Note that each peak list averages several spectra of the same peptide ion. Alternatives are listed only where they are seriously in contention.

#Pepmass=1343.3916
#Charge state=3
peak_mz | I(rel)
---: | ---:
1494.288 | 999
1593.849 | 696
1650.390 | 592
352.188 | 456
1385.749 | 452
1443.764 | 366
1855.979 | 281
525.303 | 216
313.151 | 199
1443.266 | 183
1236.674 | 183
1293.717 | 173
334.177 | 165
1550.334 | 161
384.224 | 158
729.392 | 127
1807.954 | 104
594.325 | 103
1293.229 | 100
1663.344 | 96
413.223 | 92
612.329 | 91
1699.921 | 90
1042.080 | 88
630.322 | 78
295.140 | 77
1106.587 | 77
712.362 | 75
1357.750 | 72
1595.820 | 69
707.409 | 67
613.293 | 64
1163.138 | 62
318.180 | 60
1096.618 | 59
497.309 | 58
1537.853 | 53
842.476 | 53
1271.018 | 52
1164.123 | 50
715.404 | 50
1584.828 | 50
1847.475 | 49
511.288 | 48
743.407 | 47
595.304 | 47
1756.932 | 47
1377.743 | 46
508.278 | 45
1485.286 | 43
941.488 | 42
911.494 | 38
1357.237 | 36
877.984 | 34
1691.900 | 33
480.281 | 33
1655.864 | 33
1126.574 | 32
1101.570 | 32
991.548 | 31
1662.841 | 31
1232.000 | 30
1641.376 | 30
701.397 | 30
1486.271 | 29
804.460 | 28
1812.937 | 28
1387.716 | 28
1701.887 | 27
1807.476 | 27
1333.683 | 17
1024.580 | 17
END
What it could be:
  AFVPTNVISITDGQIFLETNLFNAGIRPAVNPGISVSR [99%]
Modifications: none
Molecular formula: C182H291N49O54
Fragment ions: 715.404 [y7], 1096.618 [y11], 804.460 [y16^2], 877.984 [y17^2], 991.548 [y19^2], 1042.080 [y20^2], 1106.587 [y21^2], 1163.138 [y22^2], 1236.674 [y23^2], 1293.229 [y24^2], 1357.237 [y25^2], 1385.749 [y26^2], 1443.266 [y27^2], 1550.334 [y29^2], 1593.849 [y30^2], 1650.390 [y31^2], 1699.921 [y32^2], 1756.932 [y33^2], 1807.476 [y34^2], 1855.979 [y35^2], 318.180 [b3], 630.322 [b6], 729.392 [b7], 842.476 [b8], 1443.764 [b14], 1485.286 [y28-NH3^2], 1584.828 [y30-H2O^2], 1641.376 [y31-H2O^2], 1847.475 [y35-NH3^2], 613.293 [b6-NH3], 712.362 [b7-NH3], 911.494 [b9-H2O], 1024.580 [b10-H2O], 701.397 [a7], 295.140 [PTN-H2O internal], 313.151 [PTN internal], 525.303 [PTNVI internal], 612.329 [PTNVIS internal], 1293.717 [y24^2 iso1], 1357.750 [y25^2 iso1], 1807.954 [y34^2 iso1]

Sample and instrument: Derived from Escherichia coli. These are HCD spectra.